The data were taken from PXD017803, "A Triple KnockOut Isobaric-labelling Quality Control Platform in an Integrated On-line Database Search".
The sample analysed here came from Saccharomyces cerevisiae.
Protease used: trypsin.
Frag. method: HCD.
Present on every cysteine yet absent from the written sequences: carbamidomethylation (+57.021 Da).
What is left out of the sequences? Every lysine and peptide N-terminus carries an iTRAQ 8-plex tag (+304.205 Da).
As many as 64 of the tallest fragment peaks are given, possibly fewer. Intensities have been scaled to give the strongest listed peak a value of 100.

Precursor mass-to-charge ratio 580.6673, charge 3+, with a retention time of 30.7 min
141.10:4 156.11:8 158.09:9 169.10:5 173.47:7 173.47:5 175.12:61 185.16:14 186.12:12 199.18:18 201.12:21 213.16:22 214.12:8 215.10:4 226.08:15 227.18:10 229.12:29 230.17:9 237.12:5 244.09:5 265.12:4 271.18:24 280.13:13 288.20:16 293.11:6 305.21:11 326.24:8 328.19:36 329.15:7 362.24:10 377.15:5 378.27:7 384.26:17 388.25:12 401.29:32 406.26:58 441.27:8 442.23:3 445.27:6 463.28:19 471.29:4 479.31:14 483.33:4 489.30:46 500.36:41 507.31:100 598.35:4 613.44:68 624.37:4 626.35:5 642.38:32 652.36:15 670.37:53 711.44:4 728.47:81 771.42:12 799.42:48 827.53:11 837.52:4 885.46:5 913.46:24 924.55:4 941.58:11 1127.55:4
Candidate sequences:
1. TTYENVDLVLIR (prob. 0.99)
PTMs: only the fixed ones; Theoretical neutral mass: 1738.9772 Da; Error: +1.6 ppm; Backbone bonds with an ion: 11 of 11; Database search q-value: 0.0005; Organism: Saccharomyces cerevisiae; Observed mass: 1738.980 Da; Residues whose order the peaks leave open: none
Explained peaks:
141.10 4 unassigned
156.11 8 unassigned
158.09 9 y1-NH3
169.10 5 unassigned
173.47 7 unassigned
173.47 5 unassigned
175.12 61 y1
185.16 14 LV-CO internal
186.12 12 NV-CO internal
199.18 18 LI-CO internal
201.12 21 DL-CO internal
213.16 22 LV internal
214.12 8 NV internal
215.10 4 VD internal
226.08 15 EN-H2O internal
227.18 10 LI internal
229.12 29 DL internal
230.17 9 unassigned
237.12 5 TY-CO internal
244.09 5 EN internal
265.12 4 TY internal
271.18 24 y2-NH3
280.13 13 unassigned
288.20 16 y2
293.11 6 YE internal
305.21 11 cleaved tag
326.24 8 LVL internal
328.19 36 VDL internal
329.15 7 NVD internal
362.24 10 unassigned
377.15 5 unassigned
378.27 7 a1
384.26 17 y3-NH3
388.25 12 unassigned
401.29 32 y3
406.26 58 b1
441.27 8 DLVL internal
442.23 3 NVDL internal
445.27 6 unassigned
463.28 19 unassigned
471.29 4 y8^2
479.31 14 a2
483.33 4 y4-NH3
489.30 46 b2-H2O
500.36 41 y4
507.31 100 b2
598.35 4 unassigned
613.44 68 y5
624.37 4 unassigned
626.35 5 unassigned
642.38 32 a3
652.36 15 b3-H2O
670.37 53 b3
711.44 4 y6-NH3
728.47 81 y6
771.42 12 a4
799.42 48 b4
827.53 11 y7
837.52 4 unassigned
885.46 5 a5
913.46 24 b5
924.55 4 y8-NH3
941.58 11 y8
1127.55 4 b7